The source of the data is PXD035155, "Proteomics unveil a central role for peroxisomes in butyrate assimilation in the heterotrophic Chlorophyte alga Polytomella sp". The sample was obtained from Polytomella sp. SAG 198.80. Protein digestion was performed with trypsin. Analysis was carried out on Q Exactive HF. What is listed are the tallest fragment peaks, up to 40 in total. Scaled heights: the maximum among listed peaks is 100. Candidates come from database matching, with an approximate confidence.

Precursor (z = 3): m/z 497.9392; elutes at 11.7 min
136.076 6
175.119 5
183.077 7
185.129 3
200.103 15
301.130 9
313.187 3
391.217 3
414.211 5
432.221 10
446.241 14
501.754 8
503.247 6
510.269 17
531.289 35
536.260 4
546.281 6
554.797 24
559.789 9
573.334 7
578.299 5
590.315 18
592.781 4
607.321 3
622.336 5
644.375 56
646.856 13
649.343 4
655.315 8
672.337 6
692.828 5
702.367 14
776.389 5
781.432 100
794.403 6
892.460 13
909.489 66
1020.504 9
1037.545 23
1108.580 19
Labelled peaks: {"y1 +R": 175.119, "y3 +QE": 432.221, "y4 +V": 531.289, "y5 +L": 644.375, "y6 +H": 781.432, "y6^2": 391.217, "y7 +Q": 909.489, "y8 +Q": 1037.545, "y9 +A": 1108.580, "y9^2": 554.797, "y10^2 +A": 590.315, "y11^2 +L": 646.856, "b2 +AQ": 200.103, "b3 +L": 313.187, "y3-18": 414.211, "y7-17": 892.460, "y7-18^2": 446.241, "y8-18^2": 510.269, "y9-17^2": 546.281, "y12-17^2": 702.367, "b2-17": 183.077, "internal LA": 185.129}
Rank 1: AQLAAQQHLVQER 99%
Modifications: none
Calculated mass: 1490.7954 Da
Mass error: +0.3 ppm
Share of listed intensity explained: 81%
Bond coverage: 10 of 12
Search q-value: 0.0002
Protein: MICOS complex subunit MIC60 (PPAR00522_LOCUS10287, A0A6U0VF67)
Protein positions: 188-200